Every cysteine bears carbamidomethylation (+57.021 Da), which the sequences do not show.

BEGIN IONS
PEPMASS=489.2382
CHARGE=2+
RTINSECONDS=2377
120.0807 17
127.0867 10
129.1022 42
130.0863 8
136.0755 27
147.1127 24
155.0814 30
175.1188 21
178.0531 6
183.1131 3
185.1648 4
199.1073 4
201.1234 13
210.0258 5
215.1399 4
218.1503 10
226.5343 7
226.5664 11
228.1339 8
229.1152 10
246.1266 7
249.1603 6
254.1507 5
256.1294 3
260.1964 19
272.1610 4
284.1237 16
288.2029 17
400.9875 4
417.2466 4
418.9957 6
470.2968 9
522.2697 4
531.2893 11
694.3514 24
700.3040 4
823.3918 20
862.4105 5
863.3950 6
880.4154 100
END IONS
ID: PGEYNELR
ID confidence: 0.99
PTMs: none
Formula: C42H64N12O15
Calculated monoisotopic mass: 976.4614 Da
Precursor error: +0.4 ppm
Share of listed intensity explained: 55%
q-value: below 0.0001
From protein: L-glutamate gamma-semialdehyde dehydrogenase (Ferpe_1995, H9UEV0)
Organism: Fervidobacterium pennivorans
Peak annotations:
880.4154	y7
155.0814	b2
136.0755	immonium Y
694.3514	y5
175.1188	y1
823.3918	y6
288.2029	y2
284.1237	b3
531.2893	y4
127.0867	a2
863.3950	y7-NH3
862.4105	y7-H2O
417.2466	y3
256.1294	a3

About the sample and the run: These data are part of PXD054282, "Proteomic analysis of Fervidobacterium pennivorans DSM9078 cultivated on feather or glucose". Species sampled: Fervidobacterium pennivorans DSM 9078. The sample: strain: DSM 9078; genome: CP003260. Digestion of the proteins employed trypsin. Instrument | Orbitrap Exploris 480.